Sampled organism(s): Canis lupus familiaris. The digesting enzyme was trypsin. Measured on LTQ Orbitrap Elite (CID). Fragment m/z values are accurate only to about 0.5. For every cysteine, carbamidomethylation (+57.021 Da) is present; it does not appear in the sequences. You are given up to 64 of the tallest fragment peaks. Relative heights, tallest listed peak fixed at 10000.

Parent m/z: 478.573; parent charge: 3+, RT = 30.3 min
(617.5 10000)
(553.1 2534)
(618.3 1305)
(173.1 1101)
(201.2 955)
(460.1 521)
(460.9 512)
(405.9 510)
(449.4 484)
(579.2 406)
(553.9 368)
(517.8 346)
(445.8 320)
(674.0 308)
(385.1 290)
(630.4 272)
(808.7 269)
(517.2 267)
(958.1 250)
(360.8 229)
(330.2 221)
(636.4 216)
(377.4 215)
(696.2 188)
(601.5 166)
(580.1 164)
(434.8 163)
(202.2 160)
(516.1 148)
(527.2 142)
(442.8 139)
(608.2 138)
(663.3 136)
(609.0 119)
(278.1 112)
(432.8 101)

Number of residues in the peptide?
12 residues long.

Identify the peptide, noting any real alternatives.
SLEADNQRLEMK
Assignment confidence: high, 99%
Other possibilities: none

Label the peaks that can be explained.
y7(2+): 460.1
y8(2+): 517.2
y9(2+): 553.1
y10(2+): 617.5
y11(2+): 674.0
b2: 201.2
b3: 330.2
b6: 630.4
a2: 173.1